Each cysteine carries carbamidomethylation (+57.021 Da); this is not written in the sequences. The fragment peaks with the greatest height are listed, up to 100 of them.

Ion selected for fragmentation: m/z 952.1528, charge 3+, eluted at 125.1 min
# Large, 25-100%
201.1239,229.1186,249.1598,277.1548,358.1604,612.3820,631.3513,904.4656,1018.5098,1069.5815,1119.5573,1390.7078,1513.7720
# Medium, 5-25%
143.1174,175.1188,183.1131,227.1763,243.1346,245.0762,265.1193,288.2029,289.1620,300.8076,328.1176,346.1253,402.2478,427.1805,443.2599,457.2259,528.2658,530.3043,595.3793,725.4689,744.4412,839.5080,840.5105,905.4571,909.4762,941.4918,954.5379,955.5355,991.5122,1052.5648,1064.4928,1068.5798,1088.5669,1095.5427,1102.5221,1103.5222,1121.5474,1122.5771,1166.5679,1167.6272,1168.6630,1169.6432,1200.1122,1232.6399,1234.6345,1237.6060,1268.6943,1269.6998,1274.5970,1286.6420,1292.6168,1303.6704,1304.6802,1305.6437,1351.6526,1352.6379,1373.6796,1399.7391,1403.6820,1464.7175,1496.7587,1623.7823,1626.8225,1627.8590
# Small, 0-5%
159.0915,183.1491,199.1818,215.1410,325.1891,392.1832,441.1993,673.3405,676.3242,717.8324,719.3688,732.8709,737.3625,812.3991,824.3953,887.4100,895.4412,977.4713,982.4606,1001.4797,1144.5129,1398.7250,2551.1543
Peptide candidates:
* DLEVALTHKDDNISALTNCITQLNR: 0.99
Mods: only the fixed ones | Matched intensity: 46% | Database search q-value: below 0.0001 | Measured neutral mass: 2853.437 Da
Peak annotations: 175.1188 y1; 201.1239 a2; 215.1410 internal LT; 229.1186 b2; 243.1346 internal LE; 289.1620 y2; 358.1604 b3; 402.2478 y3; 457.2259 b4; 528.2658 b5; 530.3043 y4; 631.3513 y5; 676.3242 b12^2; 732.8709 b13^2; 744.4412 y6; 904.4656 y7; 1001.4797 y8-NH3; 1018.5098 y8; 1102.5221 y9-NH3; 1103.5222 y9-NH3 iso1; 1119.5573 y9; 1122.5771 b10; 1232.6399 y10; 1237.6060 b11; 1286.6420 y11-NH3; 1303.6704 y11; 1304.6802 y11 iso1; 1351.6526 b12; 1373.6796 y12-NH3; 1390.7078 y12
Likely also present: LYIDETVNDNIPLNLR (2+), giving 277.1548 b2; 288.2029 y2; 612.3820 y5; 725.4689 y6; 839.5080 y7; 954.5379 y8; 1068.5798 y9; 1268.6943 y11

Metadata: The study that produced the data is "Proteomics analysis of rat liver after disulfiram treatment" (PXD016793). The sample was prepared from Rattus norvegicus. Experimental condition: strain: Sprague-Dawley; material: liver; treatment: disulfiram; dose: 100 mg/kg body weight; medium: standard diet; time: 12 weeks. The proteins had been digested by trypsin. The instrument was Q Exactive, and the fragmentation method was HCD.